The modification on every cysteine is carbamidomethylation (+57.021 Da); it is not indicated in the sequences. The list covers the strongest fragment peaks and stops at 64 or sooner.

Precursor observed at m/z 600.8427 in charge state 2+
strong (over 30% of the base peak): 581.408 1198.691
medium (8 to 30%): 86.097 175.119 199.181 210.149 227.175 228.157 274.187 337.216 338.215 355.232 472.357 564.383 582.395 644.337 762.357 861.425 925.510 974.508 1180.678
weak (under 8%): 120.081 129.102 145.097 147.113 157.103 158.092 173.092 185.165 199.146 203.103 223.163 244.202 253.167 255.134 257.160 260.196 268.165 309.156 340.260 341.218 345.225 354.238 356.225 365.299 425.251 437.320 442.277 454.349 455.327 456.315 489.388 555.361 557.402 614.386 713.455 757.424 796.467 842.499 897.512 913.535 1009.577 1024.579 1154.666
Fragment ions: 175.119 -> y_1 +R; 345.225 -> y_3 +GL; 762.357 -> y_6 +CQE; 861.425 -> y_7 +V; 974.508 -> y_8 +L; 227.175 -> b_2 +IL; 340.260 -> b_3 +L; 158.092 -> y_1-NH3; 199.181 -> a_2; 86.097 -> imm(L/I)
Ranking:
* ILLVCQEGLR: 99%
Precursor error: +1.0 ppm
Explained intensity: 21%
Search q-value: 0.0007
Probable co-eluting peptide: ATLAEVSAPLVK (2+, m/z 599.86): 147.113 -> y_1; 173.092 -> b_2; 456.315 -> y_4; 614.386 -> y_6; 713.455 -> y_7; 842.499 -> y_8; 913.535 -> y_9

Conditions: The sample: organism: Physcomitrella patens. The sample was digested using trypsin. Acquired on Q Exactive.